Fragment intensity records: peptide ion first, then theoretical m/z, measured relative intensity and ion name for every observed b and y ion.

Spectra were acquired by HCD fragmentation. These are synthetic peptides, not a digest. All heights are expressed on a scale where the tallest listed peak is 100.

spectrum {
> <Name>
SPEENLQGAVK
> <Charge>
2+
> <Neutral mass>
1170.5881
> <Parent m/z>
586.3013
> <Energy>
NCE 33
#Product m/z | abundance | annotation
147.113 | 71 | y(1)
185.092 | 68 | b(2)
246.181 | 50 | y(2)
314.135 | 35 | b(3)
317.218 | 13 | y(3)
374.240 | 68 | y(4)
443.177 | 16 | b(4)
502.298 | 31 | y(5)
542.785 | 100 | y(10)^2
557.220 | 13 | b(5)
615.382 | 31 | y(6)
670.304 | 13 | b(6)
729.425 | 50 | y(7)
855.384 | 8 | b(8)
858.468 | 72 | y(8)
926.421 | 9 | b(9)
987.511 | 76 | y(9)
1025.490 | 2 | b(10)
1084.563 | 3 | y(10)
}

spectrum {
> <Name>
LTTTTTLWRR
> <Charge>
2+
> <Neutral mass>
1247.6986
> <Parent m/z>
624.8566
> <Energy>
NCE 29
#Product m/z | abundance | annotation
175.119 | 100 | y(1)
215.139 | 42 | b(2)
417.234 | 6 | b(4)
467.267 | 7 | y(7)^2
517.791 | 39 | y(8)^2
518.282 | 14 | b(5)
537.801 | 7 | b(9)^2
568.315 | 67 | y(9)^2
731.431 | 9 | y(5)
933.526 | 11 | y(7)
1034.574 | 10 | y(8)
1074.594 | 61 | b(9)
}

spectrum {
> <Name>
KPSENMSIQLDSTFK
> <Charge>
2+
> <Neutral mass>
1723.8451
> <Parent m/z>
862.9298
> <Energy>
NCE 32
#Product m/z | abundance | annotation
147.113 | 96 | y(1)
226.155 | 72 | b(2)
294.181 | 98 | y(2)
313.187 | 14 | b(3)
395.229 | 22 | y(3)
482.261 | 100 | y(4)
556.273 | 18 | b(5)
597.288 | 36 | y(5)
687.313 | 26 | b(6)
710.372 | 46 | y(6)
774.345 | 25 | b(7)
789.877 | 18 | b(14)^2
798.882 | 31 | y(14)^2
838.430 | 48 | y(7)
887.429 | 53 | b(8)
951.515 | 33 | y(8)
1015.488 | 42 | b(9)
1038.547 | 54 | y(9)
1128.572 | 21 | b(10)
1169.587 | 33 | y(10)
1243.599 | 31 | b(11)
1283.630 | 30 | y(11)
1431.678 | 18 | b(13)
1499.705 | 47 | y(13)
1596.757 | 42 | y(14)
}

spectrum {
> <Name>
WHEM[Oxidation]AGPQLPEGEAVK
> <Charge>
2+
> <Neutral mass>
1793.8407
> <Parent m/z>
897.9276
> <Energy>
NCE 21
#Product m/z | abundance | annotation
147.113 | 9 | y(1)
246.181 | 8 | y(2)
317.218 | 15 | y(3)
324.146 | 91 | b(2)
453.188 | 30 | b(3)
503.282 | 20 | y(5)
600.224 | 22 | b(4)
671.261 | 41 | b(5)
728.282 | 32 | b(6)
729.378 | 100 | y(7)
736.359 | 10 | y(14)^2
775.341 | 16 | b(14)^2
804.888 | 54 | y(15)^2
824.875 | 38 | b(15)^2
842.462 | 20 | y(8)
953.393 | 15 | b(8)
1066.477 | 75 | b(9)
1124.595 | 56 | y(11)
1195.632 | 25 | y(12)
1342.667 | 24 | y(13)
1471.710 | 62 | y(14)
1549.674 | 10 | b(14)
}